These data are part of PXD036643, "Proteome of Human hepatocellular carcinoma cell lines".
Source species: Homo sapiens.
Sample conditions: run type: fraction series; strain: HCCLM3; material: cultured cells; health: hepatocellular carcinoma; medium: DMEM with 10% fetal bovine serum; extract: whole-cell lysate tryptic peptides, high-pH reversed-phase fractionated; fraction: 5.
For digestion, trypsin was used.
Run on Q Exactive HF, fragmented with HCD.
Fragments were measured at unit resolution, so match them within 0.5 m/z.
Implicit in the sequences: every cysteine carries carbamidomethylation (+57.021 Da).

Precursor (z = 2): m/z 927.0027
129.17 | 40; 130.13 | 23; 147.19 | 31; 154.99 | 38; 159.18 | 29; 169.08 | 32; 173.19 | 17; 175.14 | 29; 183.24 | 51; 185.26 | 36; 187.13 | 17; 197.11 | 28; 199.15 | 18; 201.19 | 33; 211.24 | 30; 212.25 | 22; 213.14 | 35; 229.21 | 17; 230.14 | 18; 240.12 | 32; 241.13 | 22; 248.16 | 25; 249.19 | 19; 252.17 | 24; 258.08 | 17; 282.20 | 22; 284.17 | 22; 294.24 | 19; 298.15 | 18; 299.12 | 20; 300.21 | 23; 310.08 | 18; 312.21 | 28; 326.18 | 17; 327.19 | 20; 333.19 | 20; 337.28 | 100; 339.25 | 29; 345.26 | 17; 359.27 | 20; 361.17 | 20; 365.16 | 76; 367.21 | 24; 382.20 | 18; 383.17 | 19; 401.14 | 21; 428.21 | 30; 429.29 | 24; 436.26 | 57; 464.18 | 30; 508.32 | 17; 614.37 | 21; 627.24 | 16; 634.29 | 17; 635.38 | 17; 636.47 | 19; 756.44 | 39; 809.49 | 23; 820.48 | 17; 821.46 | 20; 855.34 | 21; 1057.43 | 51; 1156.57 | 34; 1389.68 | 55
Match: PGPIVPPVYGLEVSDVSK [favoured]
Annotation: 147.19 is y1 | 333.19 is y3 | 634.29 is y6 | 1389.68 is y13 | 154.99 is b2 | 252.17 is b3 | 365.16 is b4 | 464.18 is b5 | 436.26 is a5